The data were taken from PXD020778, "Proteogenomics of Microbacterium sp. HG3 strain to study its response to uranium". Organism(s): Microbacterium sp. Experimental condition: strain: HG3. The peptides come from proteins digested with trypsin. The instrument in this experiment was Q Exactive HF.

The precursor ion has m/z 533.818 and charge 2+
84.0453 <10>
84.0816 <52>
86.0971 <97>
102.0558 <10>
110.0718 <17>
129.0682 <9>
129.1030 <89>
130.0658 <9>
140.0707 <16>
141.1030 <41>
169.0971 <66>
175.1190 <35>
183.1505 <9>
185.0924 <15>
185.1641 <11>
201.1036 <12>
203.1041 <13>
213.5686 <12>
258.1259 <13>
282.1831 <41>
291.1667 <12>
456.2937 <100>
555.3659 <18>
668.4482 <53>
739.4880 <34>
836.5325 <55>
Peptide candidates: {"ETPALVPAIR": "confident, 99%"}
Share of listed intensity explained: 67%
Backbone bonds with an ion: 6 of 9
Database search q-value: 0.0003
Observed mass: 1065.621 Da
Order taken from the database: E1-T2, P7-I9
Peak annotations:
ion	m/z
y1	175.1190
y4	456.2937
y5	555.3659
y6	668.4482
y7	739.4880
y8	836.5325
a1	102.0558
a2	203.1041
internal PA-CO	141.1030
internal PA	169.0971
internal PAL	282.1831
Imm-E-H2O	84.0453
Imm-L/I	86.0971